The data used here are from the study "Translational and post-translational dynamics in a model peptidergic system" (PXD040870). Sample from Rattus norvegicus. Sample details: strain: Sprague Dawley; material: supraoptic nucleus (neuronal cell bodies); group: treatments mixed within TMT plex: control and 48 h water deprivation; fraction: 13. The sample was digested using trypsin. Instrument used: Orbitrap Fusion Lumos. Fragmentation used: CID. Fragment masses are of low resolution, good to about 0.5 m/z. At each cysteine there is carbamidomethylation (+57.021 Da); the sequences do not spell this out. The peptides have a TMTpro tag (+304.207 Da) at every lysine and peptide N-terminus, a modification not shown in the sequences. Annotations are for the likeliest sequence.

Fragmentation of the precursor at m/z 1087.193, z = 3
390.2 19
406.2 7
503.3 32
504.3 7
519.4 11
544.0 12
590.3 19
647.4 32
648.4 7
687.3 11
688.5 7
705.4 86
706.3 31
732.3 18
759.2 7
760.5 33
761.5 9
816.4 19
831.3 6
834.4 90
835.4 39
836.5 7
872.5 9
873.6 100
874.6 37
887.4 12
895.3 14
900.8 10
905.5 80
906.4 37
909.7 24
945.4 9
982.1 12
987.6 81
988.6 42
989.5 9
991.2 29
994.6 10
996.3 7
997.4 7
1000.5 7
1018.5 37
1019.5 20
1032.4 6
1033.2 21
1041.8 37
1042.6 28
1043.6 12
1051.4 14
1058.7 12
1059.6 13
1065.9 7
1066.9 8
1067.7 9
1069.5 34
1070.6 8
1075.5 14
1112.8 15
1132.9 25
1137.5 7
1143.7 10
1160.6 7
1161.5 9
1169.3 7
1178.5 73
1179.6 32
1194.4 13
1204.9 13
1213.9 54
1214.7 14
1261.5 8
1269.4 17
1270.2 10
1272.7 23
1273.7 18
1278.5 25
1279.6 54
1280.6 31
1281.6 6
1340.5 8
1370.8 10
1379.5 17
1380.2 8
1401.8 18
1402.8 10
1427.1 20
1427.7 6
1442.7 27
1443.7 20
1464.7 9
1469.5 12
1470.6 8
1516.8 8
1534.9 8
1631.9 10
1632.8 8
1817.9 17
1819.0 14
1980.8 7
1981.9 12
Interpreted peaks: b5 at 873.6, y8 at 834.4, y7 at 705.4, b6 at 987.6, y9 at 905.5, y11 at 1178.5, y12 at 1279.6, b19++ at 1213.9, b6 isotope at 988.6, y8 isotope at 835.4, b16++ at 1041.8, y9 isotope at 906.4, y10 at 1018.5, b5 isotope at 874.6, b4 at 760.5, y11 isotope at 1179.6, b3 at 647.4, y5 at 503.3, y7 isotope at 706.3, y12 isotope at 1280.6, b15++ at 991.2, y13 at 1442.7, b20++ at 1278.5, b14++ at 909.7, b9 at 1272.7, y13 isotope at 1443.7, y10 isotope at 1019.5, y4 at 390.2, y8-H2O or b12++ at 816.4, y6 at 590.3, b10 at 1401.8, b9 isotope at 1273.7, b22++ at 1379.5, b14 at 1817.9, b14 isotope at 1819.0, y22++ at 1194.4, y9-H2O at 887.4, b7++ at 544.0, b15-H2O++ at 982.1, b2 at 519.4, y7-H2O at 687.3, b8 at 1143.7, b10 isotope at 1402.8, b12 at 1631.9, y18++ at 994.6, b4 isotope at 761.5, y16++ at 872.5, y11-NH3 at 1161.5, b24++ at 1464.7, y12-H2O at 1261.5, b12 isotope at 1632.8, b11 at 1516.8, y11-H2O at 1160.6, b18-H2O++ at 1169.3, b1 at 406.2, y5 isotope at 504.3, y10-H2O at 1000.5, b3 isotope at 648.4, y26++ at 1427.7
Candidates, best first:
1. TLQLLNVGEEDDGEYTCLAEN(+0.98)SLGSAR 0.98
Elemental formula: C130[13C]7H220N34[15N]2O53S
Intensity explained: 76%
Precursor neutral mass: 3258.557 Da
Residues whose order the peaks leave open: G13-E14, S25-R27